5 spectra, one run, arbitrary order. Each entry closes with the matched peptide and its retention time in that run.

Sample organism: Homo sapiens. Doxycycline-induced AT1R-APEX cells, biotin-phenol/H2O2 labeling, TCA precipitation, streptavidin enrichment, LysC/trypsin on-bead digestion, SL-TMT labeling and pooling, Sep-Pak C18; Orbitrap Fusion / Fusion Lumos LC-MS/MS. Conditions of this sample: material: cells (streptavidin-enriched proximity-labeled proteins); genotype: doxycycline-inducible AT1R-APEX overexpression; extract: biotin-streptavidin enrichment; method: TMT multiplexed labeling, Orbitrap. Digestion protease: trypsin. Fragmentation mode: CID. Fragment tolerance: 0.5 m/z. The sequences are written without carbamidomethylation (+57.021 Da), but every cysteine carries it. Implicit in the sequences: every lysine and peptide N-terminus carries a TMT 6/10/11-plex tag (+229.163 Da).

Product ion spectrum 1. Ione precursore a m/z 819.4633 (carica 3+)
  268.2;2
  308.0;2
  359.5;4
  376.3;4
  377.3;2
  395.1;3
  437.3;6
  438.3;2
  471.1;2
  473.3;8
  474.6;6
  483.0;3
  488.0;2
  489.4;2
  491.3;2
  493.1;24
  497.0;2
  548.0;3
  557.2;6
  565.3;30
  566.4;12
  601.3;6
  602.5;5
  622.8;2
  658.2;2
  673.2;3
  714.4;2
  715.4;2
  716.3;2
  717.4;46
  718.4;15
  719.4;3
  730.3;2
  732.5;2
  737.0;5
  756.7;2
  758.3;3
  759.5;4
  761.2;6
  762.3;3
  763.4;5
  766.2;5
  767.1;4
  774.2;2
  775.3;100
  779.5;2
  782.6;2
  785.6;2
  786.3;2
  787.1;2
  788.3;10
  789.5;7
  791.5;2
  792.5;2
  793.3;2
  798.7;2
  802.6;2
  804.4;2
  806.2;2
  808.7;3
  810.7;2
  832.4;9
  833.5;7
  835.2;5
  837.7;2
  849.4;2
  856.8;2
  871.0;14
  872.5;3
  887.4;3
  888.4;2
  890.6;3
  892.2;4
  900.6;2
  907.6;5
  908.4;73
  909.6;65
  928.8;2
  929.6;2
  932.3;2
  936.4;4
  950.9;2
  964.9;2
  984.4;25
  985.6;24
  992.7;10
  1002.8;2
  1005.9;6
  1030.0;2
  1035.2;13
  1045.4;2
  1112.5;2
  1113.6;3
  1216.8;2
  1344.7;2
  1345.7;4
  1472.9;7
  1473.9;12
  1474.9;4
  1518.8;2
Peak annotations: 376.3 [y1] | 717.4 [y4] | 788.3 [y5] | 887.4 [y6] | 984.4 [y7] | 493.1 [y7²⁺] | 1112.5 [y8] | 775.3 [y12²⁺] | 992.7 [y16²⁺] | 601.3 [b3] | 908.4 [b6] | 1344.7 [b10] | 1472.9 [b11] | 737.0 [b11²⁺] | 473.3 [y2-H2O] | 871.0 [b14²⁺ or y14-H2O²⁺] | 718.4 [y4+i] | 888.4 [y6+i]
Call: IEEPPIPPLEQPVAPEDK (99%)
Retention time: 67.9 min

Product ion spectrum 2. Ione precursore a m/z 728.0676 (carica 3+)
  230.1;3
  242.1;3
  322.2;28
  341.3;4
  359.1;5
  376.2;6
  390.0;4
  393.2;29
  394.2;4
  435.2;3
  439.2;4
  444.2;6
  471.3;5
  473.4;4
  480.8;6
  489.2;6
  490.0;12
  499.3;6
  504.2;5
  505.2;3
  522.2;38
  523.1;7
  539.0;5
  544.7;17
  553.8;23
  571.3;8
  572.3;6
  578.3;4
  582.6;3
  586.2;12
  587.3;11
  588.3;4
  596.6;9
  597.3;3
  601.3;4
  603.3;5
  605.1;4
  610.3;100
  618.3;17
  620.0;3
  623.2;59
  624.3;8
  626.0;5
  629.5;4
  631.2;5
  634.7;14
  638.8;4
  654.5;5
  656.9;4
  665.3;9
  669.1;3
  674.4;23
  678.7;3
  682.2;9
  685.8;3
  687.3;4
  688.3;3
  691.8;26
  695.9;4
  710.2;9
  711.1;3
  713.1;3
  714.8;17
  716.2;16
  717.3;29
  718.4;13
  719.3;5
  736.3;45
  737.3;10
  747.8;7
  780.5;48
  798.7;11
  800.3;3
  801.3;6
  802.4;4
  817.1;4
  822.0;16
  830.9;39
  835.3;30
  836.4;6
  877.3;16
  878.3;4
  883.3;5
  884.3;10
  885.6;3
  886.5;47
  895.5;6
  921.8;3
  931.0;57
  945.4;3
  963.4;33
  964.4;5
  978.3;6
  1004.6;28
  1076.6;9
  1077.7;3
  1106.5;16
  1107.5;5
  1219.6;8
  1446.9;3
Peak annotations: 322.2 [y2] | 393.2 [y3] | 522.2 [y4] | 623.2 [y5] | 736.3 [y6] | 835.3 [y7] | 963.4 [y8] | 1076.6 [y9] | 539.0 [y9²⁺] | 618.3 [b3] | 717.3 [b4] | 877.3 [b5] | 1106.5 [b7] | 553.8 [b7²⁺] | 1219.6 [b8] | 610.3 [b8²⁺] | 674.4 [b9²⁺] | 780.5 [b11²⁺] | 830.9 [b12²⁺] | 931.0 [b14²⁺] | 1004.6 [b15²⁺] | 504.2 [y4-H2O] | 945.4 [y8-H2O] | 665.3 [b9-H2O²⁺] | 714.8 [b10-H2O²⁺] | 822.0 [b12-H2O²⁺] | 886.5 [b13-H2O²⁺] | 394.2 [y3+i] | 523.1 [y4+i] | 624.3 [y5+i] | 718.4 [b4+i] | 737.3 [y6+i] | 836.4 [y7+i] | 878.3 [b5+i] | 964.4 [y8+i] | 1077.7 [y9+i] | 1107.5 [b7+i]
Call: FIQVCTQLQVLTEAFR (99%)
Retention time: 101.8 min

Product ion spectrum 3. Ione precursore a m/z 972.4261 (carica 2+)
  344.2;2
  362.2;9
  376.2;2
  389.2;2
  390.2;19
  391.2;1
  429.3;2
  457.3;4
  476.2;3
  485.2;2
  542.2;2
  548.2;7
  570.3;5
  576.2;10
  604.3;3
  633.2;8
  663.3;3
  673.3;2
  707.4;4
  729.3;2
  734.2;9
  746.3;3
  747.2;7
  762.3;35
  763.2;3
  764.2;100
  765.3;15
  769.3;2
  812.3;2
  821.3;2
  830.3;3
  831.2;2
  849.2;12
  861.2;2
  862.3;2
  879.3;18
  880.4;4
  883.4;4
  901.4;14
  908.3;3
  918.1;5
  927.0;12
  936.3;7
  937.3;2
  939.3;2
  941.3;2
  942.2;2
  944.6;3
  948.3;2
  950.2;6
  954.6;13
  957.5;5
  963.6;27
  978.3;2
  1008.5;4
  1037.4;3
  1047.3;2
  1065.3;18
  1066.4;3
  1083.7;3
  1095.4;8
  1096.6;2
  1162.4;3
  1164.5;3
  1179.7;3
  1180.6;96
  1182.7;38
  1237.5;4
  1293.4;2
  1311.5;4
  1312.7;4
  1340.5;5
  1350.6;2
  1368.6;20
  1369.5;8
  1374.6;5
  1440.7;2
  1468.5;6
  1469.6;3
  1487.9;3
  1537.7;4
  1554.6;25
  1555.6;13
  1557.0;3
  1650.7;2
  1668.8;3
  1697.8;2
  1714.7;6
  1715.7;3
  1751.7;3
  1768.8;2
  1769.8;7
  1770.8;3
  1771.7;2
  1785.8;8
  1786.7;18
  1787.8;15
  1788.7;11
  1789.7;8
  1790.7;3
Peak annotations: 389.2 [y3] | 476.2 [y4] | 604.3 [y5] | 764.2 [y6] | 879.3 [y7] | 1008.5 [y8] | 1095.4 [y9] | 1182.7 [y10] | 1311.5 [y11] | 1368.6 [y12] | 1554.6 [y13] | 390.2 [b1] | 576.2 [b2] | 633.2 [b3] | 762.3 [b4] | 849.2 [b5] | 936.3 [b6] | 1065.3 [b7] | 1180.6 [b8] | 1340.5 [b9] | 1468.5 [b10] | 1668.8 [b12] | 1769.8 [b13] | 746.3 [y6-H2O] | 747.2 [y6-NH3] | 1164.5 [y10-H2O] | 1293.4 [y11-H2O] | 1162.4 [b8-H2O] | 1751.7 [b13-H2O] | 362.2 [a1] | 734.2 [a4] | 821.3 [a5] | 908.3 [a6] | 1037.4 [a7] | 963.6 [precursor-H2O²⁺] | 391.2 [b1+i] | 763.2 [b4+i] | 765.3 [y6+i] | 880.4 [y7+i] | 937.3 [b6+i] | 1066.4 [b7+i] | 1096.6 [y9+i] | 1312.7 [y11+i] | 1369.5 [y12+i] | 1469.6 [b10+i] | 1770.8 [b13+i]
Call: CWGESSEDCQSLTR (99%)
Retention time: 21.9 min

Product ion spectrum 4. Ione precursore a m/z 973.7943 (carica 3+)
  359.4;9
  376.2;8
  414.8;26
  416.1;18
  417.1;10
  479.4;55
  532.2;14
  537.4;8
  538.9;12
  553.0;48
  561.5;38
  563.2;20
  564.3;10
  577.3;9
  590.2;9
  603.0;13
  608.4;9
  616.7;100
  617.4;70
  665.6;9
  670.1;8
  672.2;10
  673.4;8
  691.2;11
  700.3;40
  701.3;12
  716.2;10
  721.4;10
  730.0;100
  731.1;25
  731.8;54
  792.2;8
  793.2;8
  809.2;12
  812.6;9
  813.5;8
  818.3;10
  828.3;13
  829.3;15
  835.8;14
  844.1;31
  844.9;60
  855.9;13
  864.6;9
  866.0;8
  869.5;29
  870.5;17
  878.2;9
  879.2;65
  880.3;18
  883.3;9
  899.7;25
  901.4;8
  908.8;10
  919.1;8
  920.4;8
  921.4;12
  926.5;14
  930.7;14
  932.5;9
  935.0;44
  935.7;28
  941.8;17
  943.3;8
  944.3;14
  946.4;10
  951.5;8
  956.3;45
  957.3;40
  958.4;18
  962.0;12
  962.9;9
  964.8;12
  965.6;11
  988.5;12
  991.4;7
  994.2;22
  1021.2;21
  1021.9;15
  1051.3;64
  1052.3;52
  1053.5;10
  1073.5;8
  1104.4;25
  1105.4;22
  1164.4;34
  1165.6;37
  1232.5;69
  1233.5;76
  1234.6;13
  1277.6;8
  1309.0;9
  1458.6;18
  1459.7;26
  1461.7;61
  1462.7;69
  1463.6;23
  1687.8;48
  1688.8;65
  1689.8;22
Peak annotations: 577.3 [y5] | 691.2 [y6] | 792.2 [y7] | 879.2 [y8] | 994.2 [y9] | 1051.3 [y10] | 1164.4 [y11] | 1277.6 [y12] | 1461.7 [y14] | 731.8 [y14²⁺] | 1687.8 [y16] | 844.9 [y16²⁺] | 908.8 [y17²⁺] | 416.1 [b2] | 563.2 [b3] | 700.3 [b4] | 828.3 [b5] | 414.8 [b5²⁺] | 479.4 [b6²⁺] | 1104.4 [b7] | 553.0 [b7²⁺] | 1232.5 [b8] | 616.7 [b8²⁺] | 1458.6 [b10] | 730.0 [b10²⁺] | 935.0 [b14²⁺] | 1021.2 [b16²⁺] | 869.5 [b13-H2O²⁺] | 564.3 [b3+i] | 701.3 [b4+i] | 880.3 [y8+i] | 1052.3 [y10+i] | 1105.4 [b7+i] | 1462.7 [y14+i]
Call: GEFHQEFQPEPSLLGDSTNSGEER (99%)
Retention time: 44.5 min

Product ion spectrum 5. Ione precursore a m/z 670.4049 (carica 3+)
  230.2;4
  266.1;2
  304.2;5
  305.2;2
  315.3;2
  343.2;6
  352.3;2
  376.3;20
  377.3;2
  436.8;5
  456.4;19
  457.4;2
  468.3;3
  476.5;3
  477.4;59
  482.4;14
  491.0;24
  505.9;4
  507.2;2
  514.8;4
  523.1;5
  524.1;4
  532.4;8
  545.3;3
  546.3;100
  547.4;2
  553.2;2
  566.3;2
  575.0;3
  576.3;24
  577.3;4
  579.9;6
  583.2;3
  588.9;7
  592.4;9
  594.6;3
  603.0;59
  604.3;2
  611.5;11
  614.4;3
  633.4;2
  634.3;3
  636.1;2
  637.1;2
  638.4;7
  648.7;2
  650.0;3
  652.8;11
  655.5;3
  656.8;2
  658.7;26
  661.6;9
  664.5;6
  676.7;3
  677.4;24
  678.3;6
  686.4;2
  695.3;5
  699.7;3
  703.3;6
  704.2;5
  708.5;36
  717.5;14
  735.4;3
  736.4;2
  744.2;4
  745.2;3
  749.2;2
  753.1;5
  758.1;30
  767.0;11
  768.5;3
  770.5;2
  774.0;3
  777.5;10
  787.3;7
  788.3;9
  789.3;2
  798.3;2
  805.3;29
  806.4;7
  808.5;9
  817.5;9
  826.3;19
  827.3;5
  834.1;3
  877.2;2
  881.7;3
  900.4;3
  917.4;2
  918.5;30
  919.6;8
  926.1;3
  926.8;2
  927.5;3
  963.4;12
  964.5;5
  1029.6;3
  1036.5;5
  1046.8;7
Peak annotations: 376.3 [y1] | 477.4 [y2] | 576.3 [y3] | 677.4 [y4] | 805.3 [y5] | 918.5 [y6] | 592.4 [y8²⁺] | 777.5 [y11²⁺] | 343.2 [b1] | 456.4 [b2] | 826.3 [b5] | 963.4 [b6] | 482.4 [b6²⁺] | 546.3 [b7²⁺] | 603.0 [b8²⁺] | 717.5 [b10²⁺] | 767.0 [b11²⁺] | 817.5 [b12²⁺] | 788.3 [y5-NH3] | 708.5 [b10-H2O²⁺] | 758.1 [b11-H2O²⁺] | 808.5 [b12-H2O²⁺ or b5-H2O] | 377.3 [y1+i] | 457.4 [b2+i] | 577.3 [y3+i] | 678.3 [y4+i] | 789.3 [y5-NH3+i] | 806.4 [y5+i] | 827.3 [b5+i] | 919.6 [y6+i] | 964.5 [b6+i]
Call: LIPLCHQLQTVTK (99%)
Retention time: 56.9 min